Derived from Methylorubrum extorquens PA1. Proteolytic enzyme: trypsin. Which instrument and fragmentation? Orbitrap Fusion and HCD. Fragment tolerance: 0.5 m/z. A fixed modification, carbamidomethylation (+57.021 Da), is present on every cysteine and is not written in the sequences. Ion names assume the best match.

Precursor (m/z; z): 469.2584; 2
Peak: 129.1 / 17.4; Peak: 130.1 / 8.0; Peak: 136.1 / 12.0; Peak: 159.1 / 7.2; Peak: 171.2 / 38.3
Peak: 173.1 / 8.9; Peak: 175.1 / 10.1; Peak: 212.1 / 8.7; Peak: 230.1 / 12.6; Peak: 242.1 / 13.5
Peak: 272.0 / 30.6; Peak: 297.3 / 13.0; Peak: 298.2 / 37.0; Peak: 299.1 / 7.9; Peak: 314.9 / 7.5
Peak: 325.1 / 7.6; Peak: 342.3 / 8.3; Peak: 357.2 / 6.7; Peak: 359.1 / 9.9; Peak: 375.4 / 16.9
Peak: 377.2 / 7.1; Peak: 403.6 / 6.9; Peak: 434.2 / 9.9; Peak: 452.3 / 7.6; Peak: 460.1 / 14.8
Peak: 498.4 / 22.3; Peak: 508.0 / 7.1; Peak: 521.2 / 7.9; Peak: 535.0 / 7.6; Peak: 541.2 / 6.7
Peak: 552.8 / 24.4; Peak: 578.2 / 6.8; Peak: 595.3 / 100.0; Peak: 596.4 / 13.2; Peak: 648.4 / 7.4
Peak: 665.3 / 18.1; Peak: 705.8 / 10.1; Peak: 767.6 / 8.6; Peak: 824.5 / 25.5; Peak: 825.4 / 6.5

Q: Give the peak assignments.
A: 595.3 (y5), 171.2 (b2), 298.2 (y5++), 272.0 (y2), 824.5 (y8), 498.4 (y4), 375.4 (y7-H2O++), 242.1 (b3), 596.4 (y5 M+1), 175.1 (y1), 767.6 (y7), 325.1 (b4-H2O), 648.4 (b7-H2O), 578.2 (y5-NH3), 825.4 (y8 M+1)

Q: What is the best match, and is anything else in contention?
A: IGATPPEPR (near certain, 99%)

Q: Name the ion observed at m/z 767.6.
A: m/z 767.6: y7, the last 7 residues (ATPPEPR), charge 1+.